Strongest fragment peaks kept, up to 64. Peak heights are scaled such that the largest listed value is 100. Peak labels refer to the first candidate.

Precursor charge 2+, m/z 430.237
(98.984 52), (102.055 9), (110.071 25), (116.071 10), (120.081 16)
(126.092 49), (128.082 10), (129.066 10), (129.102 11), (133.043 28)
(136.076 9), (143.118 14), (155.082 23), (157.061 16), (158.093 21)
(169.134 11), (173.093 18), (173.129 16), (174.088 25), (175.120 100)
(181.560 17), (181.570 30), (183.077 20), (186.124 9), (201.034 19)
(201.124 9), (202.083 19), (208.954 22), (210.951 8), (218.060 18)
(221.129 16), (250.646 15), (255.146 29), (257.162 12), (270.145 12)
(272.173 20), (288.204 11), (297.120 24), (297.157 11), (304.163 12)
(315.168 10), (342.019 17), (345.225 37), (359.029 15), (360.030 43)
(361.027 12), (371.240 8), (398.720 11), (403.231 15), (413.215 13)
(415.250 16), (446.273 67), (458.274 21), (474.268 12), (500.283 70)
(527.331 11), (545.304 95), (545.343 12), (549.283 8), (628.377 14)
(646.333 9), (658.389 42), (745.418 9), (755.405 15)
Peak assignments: {"175.120": "y1 +R", "272.173": "y2 +P", "371.240": "y3 +V", "458.274": "y4 +S", "545.304": "y5 +S", "658.389": "y6 +L", "745.418": "y7 +S", "202.083": "b2 +NS", "315.168": "b3 +L", "158.093": "y1-NH3", "255.146": "y2-NH3", "221.129": "y4-NH3++", "297.157": "b3-H2O", "174.088": "a2"}
What it could be:
1. NSLSSVPR (99%)
Mods: none
Theoretical neutral mass: 858.4559 Da
Matched intensity: 31%
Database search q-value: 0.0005

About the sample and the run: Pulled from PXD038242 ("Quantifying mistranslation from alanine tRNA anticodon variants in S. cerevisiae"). This sample is of Saccharomyces cerevisiae origin. Experimental condition: material: cells; medium: medium lacking leucine and uracil. Proteins were digested with trypsin. The instrument in this experiment was Orbitrap Eclipse; ions were fragmented by HCD.